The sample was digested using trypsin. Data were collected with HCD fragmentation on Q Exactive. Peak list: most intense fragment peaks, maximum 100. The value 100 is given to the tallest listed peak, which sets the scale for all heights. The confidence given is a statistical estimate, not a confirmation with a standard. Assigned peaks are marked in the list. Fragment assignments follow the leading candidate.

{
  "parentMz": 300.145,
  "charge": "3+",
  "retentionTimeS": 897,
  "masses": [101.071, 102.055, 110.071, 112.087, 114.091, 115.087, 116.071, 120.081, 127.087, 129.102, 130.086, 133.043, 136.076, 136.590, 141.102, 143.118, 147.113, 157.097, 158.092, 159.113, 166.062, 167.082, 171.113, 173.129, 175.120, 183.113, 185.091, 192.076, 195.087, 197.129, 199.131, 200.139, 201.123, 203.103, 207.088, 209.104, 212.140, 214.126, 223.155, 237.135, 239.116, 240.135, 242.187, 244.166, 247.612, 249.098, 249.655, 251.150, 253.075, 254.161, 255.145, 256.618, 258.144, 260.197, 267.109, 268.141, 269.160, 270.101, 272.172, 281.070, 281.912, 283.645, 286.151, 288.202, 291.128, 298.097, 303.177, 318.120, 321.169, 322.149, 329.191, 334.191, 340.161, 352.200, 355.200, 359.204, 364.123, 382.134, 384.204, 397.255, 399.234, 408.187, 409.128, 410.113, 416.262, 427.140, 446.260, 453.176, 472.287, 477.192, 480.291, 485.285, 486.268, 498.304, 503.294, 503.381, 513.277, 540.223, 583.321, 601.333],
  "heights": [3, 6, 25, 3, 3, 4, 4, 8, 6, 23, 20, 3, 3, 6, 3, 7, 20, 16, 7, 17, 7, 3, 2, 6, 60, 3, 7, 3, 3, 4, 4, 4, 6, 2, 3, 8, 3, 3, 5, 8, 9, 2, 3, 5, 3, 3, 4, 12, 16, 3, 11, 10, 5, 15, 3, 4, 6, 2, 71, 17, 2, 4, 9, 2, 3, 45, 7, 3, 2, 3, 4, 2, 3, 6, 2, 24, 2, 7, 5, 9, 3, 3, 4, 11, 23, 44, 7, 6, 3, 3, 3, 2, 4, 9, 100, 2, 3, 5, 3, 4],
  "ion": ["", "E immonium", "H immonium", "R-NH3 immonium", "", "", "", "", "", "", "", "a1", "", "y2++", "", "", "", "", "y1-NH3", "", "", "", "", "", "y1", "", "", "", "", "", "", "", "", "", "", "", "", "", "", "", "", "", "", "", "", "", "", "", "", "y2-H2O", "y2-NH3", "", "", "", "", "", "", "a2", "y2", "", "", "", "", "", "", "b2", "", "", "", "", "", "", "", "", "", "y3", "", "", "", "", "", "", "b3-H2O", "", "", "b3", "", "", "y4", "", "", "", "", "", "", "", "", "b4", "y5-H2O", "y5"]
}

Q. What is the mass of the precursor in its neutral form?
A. Computed: 897.413 Da. Method: (m/z − 1.00728) × 3.

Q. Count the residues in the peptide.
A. Residues: 7.

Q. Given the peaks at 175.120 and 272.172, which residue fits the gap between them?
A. The gap is 97.052, which matches proline (P), residue mass 97.053.

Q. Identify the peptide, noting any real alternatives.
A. {"C(cam)HELSPR": "99%"}

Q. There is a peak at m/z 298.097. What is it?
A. The peak at m/z 298.097 is b2: the first 2 residues (CH), charge 1+.

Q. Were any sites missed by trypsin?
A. Missed sites: 0.

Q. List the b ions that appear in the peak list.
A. b2, b3 and b4.